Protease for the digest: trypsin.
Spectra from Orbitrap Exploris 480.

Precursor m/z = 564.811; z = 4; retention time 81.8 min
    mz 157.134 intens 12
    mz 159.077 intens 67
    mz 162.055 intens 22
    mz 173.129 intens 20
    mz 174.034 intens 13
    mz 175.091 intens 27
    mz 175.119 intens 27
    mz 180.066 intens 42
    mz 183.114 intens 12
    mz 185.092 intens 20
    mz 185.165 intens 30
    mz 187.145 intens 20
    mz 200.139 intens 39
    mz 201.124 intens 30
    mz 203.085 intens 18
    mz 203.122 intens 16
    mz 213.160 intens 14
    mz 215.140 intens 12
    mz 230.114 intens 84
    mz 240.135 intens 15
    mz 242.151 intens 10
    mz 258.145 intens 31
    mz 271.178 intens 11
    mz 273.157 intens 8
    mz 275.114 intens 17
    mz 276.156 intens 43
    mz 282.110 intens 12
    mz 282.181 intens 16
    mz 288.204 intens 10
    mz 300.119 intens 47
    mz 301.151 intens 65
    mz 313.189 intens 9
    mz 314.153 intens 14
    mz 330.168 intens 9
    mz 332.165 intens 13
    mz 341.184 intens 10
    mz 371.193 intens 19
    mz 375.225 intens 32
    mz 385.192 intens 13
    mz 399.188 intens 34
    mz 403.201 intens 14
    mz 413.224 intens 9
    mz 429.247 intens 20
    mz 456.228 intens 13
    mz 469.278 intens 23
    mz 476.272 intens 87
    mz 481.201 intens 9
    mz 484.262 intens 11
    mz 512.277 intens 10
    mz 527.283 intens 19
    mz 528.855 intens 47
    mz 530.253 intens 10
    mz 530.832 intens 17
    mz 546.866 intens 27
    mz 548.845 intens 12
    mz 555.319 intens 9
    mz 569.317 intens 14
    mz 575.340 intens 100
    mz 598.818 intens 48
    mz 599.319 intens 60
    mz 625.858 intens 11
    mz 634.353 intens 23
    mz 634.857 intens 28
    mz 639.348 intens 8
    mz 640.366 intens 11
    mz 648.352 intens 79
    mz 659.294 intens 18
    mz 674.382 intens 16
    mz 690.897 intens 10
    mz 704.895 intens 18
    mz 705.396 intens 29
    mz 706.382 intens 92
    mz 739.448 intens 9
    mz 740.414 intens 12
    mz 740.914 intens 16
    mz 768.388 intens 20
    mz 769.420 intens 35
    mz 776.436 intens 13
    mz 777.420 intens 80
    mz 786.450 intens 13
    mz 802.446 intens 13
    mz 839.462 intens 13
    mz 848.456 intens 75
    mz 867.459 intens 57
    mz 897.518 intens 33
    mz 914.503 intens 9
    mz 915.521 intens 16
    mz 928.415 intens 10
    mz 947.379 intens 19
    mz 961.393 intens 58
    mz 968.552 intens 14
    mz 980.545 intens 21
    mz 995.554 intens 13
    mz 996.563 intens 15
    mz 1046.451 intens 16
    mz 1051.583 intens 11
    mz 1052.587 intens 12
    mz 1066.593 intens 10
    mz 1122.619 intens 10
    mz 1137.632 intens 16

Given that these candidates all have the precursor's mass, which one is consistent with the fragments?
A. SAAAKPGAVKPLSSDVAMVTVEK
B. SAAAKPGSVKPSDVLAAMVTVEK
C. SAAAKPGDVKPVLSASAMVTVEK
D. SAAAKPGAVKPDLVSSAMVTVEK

Candidate B, SAAAKPGSVKPSDVLAAMVTVEK. b and y ions that find a matching peak: 12 for A, 18 for B, 12 for C and 12 for D.

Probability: 0.99
Peaks accounted for: {"575.340": "y5", "706.382": "y6", "476.272": "y4", "230.114": "b3", "777.420": "y7", "648.352": "b14++", "848.456": "y8", "159.077": "b2", "301.151": "b4", "599.319": "b13++ isotope", "598.818": "b13++", "300.119": "PSD internal", "276.156": "y2", "200.139": "AK internal", "769.420": "b9", "399.188": "PSDV internal", "897.518": "b10", "375.225": "y3", "258.145": "y2-H2O", "201.124": "VT internal", "185.165": "VL-CO internal", "705.396": "b15++ isotope", "175.091": "AM-CO internal", "469.278": "PGSVK internal", "429.247": "b5", "173.129": "VT-CO internal", "185.092": "PS internal", "203.085": "AM internal", "704.895": "b15++", "740.914": "b16++ isotope", "403.201": "AMVT internal", "314.153": "MVT-H2O internal", "213.160": "VL internal", "332.165": "MVT internal", "282.110": "PSD-H2O internal", "740.414": "b16++", "183.114": "VT-H2O internal", "271.178": "AAK internal", "341.184": "PGSV internal", "313.189": "KPS internal", "914.503": "y18++", "330.168": "TVE internal", "273.157": "a4", "639.348": "b14-H2O++"}